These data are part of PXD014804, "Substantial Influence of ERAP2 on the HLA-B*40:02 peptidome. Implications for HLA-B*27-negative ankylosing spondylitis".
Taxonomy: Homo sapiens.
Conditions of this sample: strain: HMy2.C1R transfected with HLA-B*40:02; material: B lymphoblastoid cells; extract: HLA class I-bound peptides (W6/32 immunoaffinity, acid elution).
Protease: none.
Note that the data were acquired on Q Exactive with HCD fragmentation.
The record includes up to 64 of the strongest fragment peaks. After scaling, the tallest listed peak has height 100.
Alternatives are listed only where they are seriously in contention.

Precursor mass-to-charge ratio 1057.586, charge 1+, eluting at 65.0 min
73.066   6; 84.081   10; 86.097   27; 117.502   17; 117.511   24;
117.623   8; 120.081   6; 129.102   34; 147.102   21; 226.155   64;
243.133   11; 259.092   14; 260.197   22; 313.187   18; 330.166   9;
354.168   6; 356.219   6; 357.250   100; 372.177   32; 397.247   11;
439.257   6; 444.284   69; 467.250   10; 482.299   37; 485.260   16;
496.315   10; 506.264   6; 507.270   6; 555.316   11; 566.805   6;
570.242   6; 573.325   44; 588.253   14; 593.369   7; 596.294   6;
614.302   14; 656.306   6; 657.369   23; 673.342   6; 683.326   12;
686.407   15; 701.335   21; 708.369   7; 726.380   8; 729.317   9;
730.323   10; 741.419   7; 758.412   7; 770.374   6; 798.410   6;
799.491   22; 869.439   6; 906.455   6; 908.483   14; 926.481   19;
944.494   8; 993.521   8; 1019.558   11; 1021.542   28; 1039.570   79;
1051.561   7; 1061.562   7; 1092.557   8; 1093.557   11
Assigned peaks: 84.081 (Imm-K-NH3), 86.097 (Imm-L/I), 226.155 (int PK), 243.133 (int EL), 259.092 (b2), 260.197 (y2), 313.187 (int SPK), 330.166 (int IES), 356.219 (int ELI), 357.250 (y3), 372.177 (b3), 444.284 (y4), 467.250 (b4-H2O), 485.260 (b4), 555.316 (y5-H2O), 573.325 (y5), 596.294 (b5-H2O), 614.302 (b5), 673.342 (a6), 683.326 (b6-H2O), 686.407 (y6), 701.335 (b6), 799.491 (y7), 926.481 (b8), 1039.570 (p-H2O)
Potential peptides:
1) EELIESPKL | 0.90
Elemental formula: C47H80N10O17 | Calculated monoisotopic mass: 1056.5703 Da | Source protein: Protein SCAF11 (SCAF11, Q99590) | Location: 603-611